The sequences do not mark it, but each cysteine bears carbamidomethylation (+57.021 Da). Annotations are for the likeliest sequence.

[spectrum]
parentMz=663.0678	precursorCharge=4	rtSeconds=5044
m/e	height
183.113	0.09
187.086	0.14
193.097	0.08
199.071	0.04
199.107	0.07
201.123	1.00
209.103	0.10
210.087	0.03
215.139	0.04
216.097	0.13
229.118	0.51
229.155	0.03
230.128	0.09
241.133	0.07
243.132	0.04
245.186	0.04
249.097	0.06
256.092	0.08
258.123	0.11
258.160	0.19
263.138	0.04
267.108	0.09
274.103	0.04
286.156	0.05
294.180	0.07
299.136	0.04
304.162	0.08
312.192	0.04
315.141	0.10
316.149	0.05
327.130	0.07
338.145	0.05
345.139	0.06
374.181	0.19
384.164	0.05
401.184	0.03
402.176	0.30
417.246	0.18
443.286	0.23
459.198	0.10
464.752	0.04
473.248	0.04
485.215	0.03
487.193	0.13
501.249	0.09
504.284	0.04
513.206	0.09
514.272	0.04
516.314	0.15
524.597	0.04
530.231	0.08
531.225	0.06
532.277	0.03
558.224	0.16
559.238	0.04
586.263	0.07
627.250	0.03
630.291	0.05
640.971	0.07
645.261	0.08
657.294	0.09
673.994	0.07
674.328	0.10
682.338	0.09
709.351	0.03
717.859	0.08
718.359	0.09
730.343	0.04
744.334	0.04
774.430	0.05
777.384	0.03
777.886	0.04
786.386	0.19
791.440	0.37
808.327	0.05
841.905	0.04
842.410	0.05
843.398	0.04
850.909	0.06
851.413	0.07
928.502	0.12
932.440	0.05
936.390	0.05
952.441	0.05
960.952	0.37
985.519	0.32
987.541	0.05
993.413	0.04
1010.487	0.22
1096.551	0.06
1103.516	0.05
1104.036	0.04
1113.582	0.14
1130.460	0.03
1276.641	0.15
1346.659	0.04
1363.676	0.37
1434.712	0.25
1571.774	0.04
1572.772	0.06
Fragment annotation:
ion	m/z
a(2)	201.123
internal HA	209.103
internal LE-CO	215.139
internal SGA	216.097
b(2)	229.118
internal AW-CO	230.128
internal LE	243.132
internal EH-H2O	249.097
internal ESG-H2O	256.092
internal AW	258.123
internal WV-CO	258.160
internal EH	267.108
internal ESG	274.103
internal WV	286.156
y(2)	304.162
b(3)	316.149
internal EHA	338.145
internal ESGA	345.139
internal SGAW	402.176
y(3)	417.246
internal HASY	459.198
y(7)++	464.752
internal GYEH	487.193
y(4)	516.314
y(13)+++	524.597
b(6)	630.291
y(16)+++	640.971
y(17)+++	673.994
y(17)+++ M+1	674.328
y(11)++	682.338
y(12)-NH3++	709.351
y(12)++	717.859
y(12)++ M+1	718.359
y(13)-H2O++	777.384
y(13)-H2O++ M+1	777.886
y(6)	791.440
y(14)-H2O++	841.905
y(14)-H2O++ M+1	842.410
y(14)++	850.909
y(14)++ M+1	851.413
y(7)	928.502
y(15)++	932.440
y(16)-NH3++	952.441
y(16)++	960.952
y(8)	985.519
y(17)++	1010.487
y(9)-NH3	1096.551
y(18)++	1103.516
y(9)	1113.582
y(10)	1276.641
y(11)-NH3	1346.659
y(11)	1363.676
y(12)	1434.712
y(13)	1571.774
y(13) M+1	1572.772
Call: VESGAWVGYEHASYQGHQFVLER [0.99]
Modifications: none | Monoisotopic mass: 2648.2408 Da | Precursor error: +0.5 ppm | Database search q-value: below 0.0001 | Source protein: Beta-crystallin A4 (cryba4, Q52JI7) | Order taken from the database: V1-E2, G4-A5, Q18-F19, E22-R23

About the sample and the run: Sample species: Danio rerio. Experimental condition: material: whole larvae; time: 6 days post fertilization. For digestion, trypsin was used. The instrument used was Q Exactive.